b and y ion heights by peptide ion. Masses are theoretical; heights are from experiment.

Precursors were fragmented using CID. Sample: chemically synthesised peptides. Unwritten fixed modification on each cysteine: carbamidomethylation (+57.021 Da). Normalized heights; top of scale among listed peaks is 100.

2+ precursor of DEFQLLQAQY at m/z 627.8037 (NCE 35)
1) ion at 182.081, 2 y1
2) ion at 245.077, 3 b2
3) ion at 310.140, 8 y2
4) ion at 381.177, 31 y3
5) ion at 392.145, 6 b3
6) ion at 509.235, 86 y4
7) ion at 520.204, 11 b4
8) ion at 633.288, 8 b5
9) ion at 735.404, 12 y6
10) ion at 746.372, 100 b6
11) ion at 863.462, 5 y7
12) ion at 874.430, 40 b7
13) ion at 945.468, 7 b8
14) ion at 1010.531, 1 y8
15) ion at 1073.526, 15 b9

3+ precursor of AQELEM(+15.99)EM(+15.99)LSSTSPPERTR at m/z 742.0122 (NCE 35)
1) ion at 216.638, 1 y3^2
2) ion at 276.167, 1 y2
3) ion at 281.159, 1 y4^2
4) ion at 329.146, 8 b3
5) ion at 378.212, 6 y6^2
6) ion at 421.728, 3 y7^2
7) ion at 432.268, 1 y3
8) ion at 442.230, 5 b4
9) ion at 472.251, 1 y8^2
10) ion at 515.767, 7 y9^2
11) ion at 559.283, 10 y10^2
12) ion at 571.272, 3 b5
13) ion at 615.826, 5 y11^2
14) ion at 658.363, 1 y5
15) ion at 689.343, 7 y12^2
16) ion at 718.308, 7 b6
17) ion at 753.865, 9 y13^2
18) ion at 755.416, 1 y6
19) ion at 827.382, 37 y14^2
20) ion at 842.448, 1 y7
21) ion at 847.350, 1 b7
22) ion at 891.904, 79 y15^2
23) ion at 943.496, 1 y8
24) ion at 948.445, 100 y16^2
25) ion at 994.386, 1 b8
26) ion at 1025.459, 1 b18^2
27) ion at 1030.528, 1 y9
28) ion at 1076.996, 1 y18^2
29) ion at 1107.470, 1 b9
30) ion at 1117.560, 1 y10
31) ion at 1194.502, 1 b10
32) ion at 1281.534, 1 b11
33) ion at 1382.581, 1 b12
34) ion at 1469.613, 1 b13
35) ion at 1792.762, 1 b16

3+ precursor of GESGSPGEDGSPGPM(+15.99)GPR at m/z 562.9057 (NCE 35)
1) ion at 187.071, 8 b2
2) ion at 274.103, 4 b3
3) ion at 287.144, 1 y5^2
4) ion at 315.655, 5 y6^2
5) ion at 329.193, 2 y3
6) ion at 331.125, 2 b4
7) ion at 364.181, 100 y7^2
8) ion at 418.157, 17 b5
9) ion at 436.208, 2 y9^2
10) ion at 476.229, 4 y4
11) ion at 493.722, 11 y10^2
12) ion at 515.210, 10 b6
13) ion at 572.231, 7 b7
14) ion at 573.281, 4 y5
15) ion at 630.303, 8 y6
16) ion at 635.280, 38 y13^2
17) ion at 678.796, 13 y14^2
18) ion at 701.274, 4 b8
19) ion at 727.356, 46 y7
20) ion at 750.823, 60 y16^2
21) ion at 814.388, 2 y8
22) ion at 815.344, 1 y17^2
23) ion at 816.301, 3 b9
24) ion at 873.322, 2 b10
25) ion at 960.354, 20 b11
26) ion at 1057.407, 1 b12

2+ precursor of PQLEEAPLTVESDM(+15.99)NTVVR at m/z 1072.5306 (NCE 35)
1) ion at 339.203, 3 b3
2) ion at 373.256, 1 y3
3) ion at 468.245, 10 b4
4) ion at 474.303, 2 y4
5) ion at 533.745, 1 y9^2
6) ion at 588.346, 1 y5
7) ion at 597.288, 7 b5
8) ion at 668.325, 29 b6
9) ion at 690.345, 1 y12^2
10) ion at 735.382, 11 y6
11) ion at 765.378, 2 b7
12) ion at 774.390, 1 y14^2
13) ion at 850.409, 10 y7
14) ion at 878.462, 8 b8
15) ion at 903.433, 1 y16^2
16) ion at 937.441, 19 y8
17) ion at 959.975, 3 y17^2
18) ion at 979.509, 9 b9
19) ion at 1066.483, 1 y9
20) ion at 1078.578, 1 b10
21) ion at 1165.552, 17 y10
22) ion at 1207.620, 8 b11
23) ion at 1266.599, 16 y11
24) ion at 1294.652, 1 b12
25) ion at 1379.683, 4 y12
26) ion at 1409.679, 6 b13
27) ion at 1476.736, 100 y13
28) ion at 1547.773, 27 y14
29) ion at 1556.715, 1 b14
30) ion at 1670.758, 2 b15
31) ion at 1676.816, 10 y15
32) ion at 1805.859, 3 y16
33) ion at 1870.874, 2 b17
34) ion at 1918.943, 4 y17
35) ion at 1969.942, 3 b18